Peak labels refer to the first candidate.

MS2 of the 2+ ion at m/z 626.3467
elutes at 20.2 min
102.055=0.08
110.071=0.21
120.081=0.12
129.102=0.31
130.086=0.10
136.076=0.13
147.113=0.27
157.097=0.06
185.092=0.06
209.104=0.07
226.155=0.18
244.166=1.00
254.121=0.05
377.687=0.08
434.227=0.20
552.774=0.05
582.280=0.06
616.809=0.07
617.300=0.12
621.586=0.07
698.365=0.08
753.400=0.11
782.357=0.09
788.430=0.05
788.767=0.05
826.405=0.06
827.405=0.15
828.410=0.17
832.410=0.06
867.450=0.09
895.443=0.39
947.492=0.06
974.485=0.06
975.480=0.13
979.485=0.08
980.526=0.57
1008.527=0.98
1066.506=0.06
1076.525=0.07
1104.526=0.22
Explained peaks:
| m/z | ion |
|---|---|
| 147.11 | y1 +K |
| 244.17 | y2 +P |
| 782.36 | b7 |
| 895.44 | b8 +L |
| 1008.53 | b9 +I |
| 129.10 | y1-H2O |
| 130.09 | y1-NH3 |
| 226.16 | y2-H2O |
| 867.45 | a8 |
| 980.53 | a9 |
| 136.08 | Y immonium |
Possible sequences:
  AGYGRNYLIPK | 90%
Theoretical neutral mass: 1250.6772 Da
Intensity explained: 60%
Order not fixed by the main ion series: A1-Y7

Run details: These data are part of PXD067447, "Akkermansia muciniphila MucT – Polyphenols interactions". Species: Akkermansia muciniphila ATCC BAA-835. enzyme=trypsin. These are HCD spectra acquired on Orbitrap Exploris 480.